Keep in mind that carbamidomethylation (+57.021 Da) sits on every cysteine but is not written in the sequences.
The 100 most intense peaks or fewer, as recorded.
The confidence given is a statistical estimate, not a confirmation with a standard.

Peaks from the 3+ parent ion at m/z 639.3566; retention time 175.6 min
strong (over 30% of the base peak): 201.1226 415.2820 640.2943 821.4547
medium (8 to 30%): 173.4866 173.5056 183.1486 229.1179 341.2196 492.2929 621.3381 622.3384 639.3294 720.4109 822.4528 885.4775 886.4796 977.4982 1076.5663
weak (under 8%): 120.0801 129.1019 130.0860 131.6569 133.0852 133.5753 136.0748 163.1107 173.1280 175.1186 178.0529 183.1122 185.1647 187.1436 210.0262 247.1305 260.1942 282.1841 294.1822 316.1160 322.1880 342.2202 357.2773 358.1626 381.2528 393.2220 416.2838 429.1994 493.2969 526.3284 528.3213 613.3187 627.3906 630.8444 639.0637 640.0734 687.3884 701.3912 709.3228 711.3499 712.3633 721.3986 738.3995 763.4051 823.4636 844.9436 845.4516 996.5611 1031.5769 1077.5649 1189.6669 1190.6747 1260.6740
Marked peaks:
  821.4547 y7
  885.4775 b8
  621.3381 y5
  822.4528 y7 isotope
  886.4796 b8 isotope
  720.4109 y6
  492.2929 y4
  622.3384 y5 isotope
  1031.5769 y9
  120.0801 immonium F
  175.1186 y1
  322.1880 y2
  627.3906 b6
  393.2220 y3
  823.4636 y7 2nd isotope
  528.3213 b5
  493.2969 y4 isotope
  358.1626 int(VEE)
  381.2528 int(PLAV)
  282.1841 int(PLA)
Rank 1: FPLAVVEEPITVEVAFR
Reliability: 0.99
Mods: none; Calculated mass: 1915.0455 Da; Explained intensity: 31%; Bond coverage: 10 of 16; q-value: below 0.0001; Protein match: Trafficking protein particle complex 8 (Trappc8, A0A286YCX6); Stretches of unproven order: F1-V5, P9-I10

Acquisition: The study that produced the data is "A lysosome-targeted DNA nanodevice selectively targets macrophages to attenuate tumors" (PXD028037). Taxon: Mus musculus. The proteins had been digested by trypsin. Measured on Orbitrap Fusion Lumos (HCD).